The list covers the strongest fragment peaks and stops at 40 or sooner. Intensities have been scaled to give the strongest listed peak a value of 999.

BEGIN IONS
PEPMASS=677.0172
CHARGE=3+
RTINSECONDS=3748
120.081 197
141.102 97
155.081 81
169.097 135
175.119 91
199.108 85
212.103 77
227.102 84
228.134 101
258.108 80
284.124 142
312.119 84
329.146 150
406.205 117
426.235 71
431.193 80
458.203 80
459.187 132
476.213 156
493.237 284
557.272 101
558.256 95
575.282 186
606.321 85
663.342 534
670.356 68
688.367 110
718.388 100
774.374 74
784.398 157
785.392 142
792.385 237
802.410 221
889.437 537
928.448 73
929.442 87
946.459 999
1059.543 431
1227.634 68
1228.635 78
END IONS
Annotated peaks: 175.119 -> y1 | 406.205 -> y4 | 493.237 -> y5 | 606.321 -> y6 | 663.342 -> y7 | 792.385 -> y8 | 889.437 -> y9 | 946.459 -> y10 | 1059.543 -> y11 | 1227.634 -> y13 | 258.108 -> b2 | 329.146 -> b3 | 476.213 -> b4 | 575.282 -> b5 | 688.367 -> b6 | 802.410 -> b7 | 774.374 -> y8-H2O | 928.448 -> y10-H2O | 312.119 -> b3-NH3 | 458.203 -> b4-H2O | 459.187 -> b4-NH3 | 557.272 -> b5-H2O | 558.256 -> b5-NH3 | 670.356 -> b6-H2O | 784.398 -> b7-H2O | 141.102 -> int PA-CO | 155.081 -> int GP | 169.097 -> int PA | 199.108 -> int PE-CO | 212.103 -> int NP | 227.102 -> int PE | 228.134 -> int LN | 284.124 -> int GPE | 120.081 -> immonium F | 1228.635 -> y13 iso1
Proposed peptide: QEAFVLNPAIGPEGLSGSSR
Assignment confidence: secure
Backbone bonds with an ion: 15 of 19
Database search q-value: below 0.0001
From protein: Glucokinase regulatory protein (Gckr, Q91X44)
Taxon: Mus musculus
Order taken from the database: Q1-E2, P8-A9, G17-S19

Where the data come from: Sample source (organism): Mus musculus. Sample conditions: run type: fraction series; material: liver; genotype: Hlcs floxed; time: 24 h fasted; tmt mix: eGFP-injected control and iCre-injected Hlcs liver knockout; fraction: 21. Cleaved with trypsin. These are HCD spectra acquired on Orbitrap Fusion Lumos.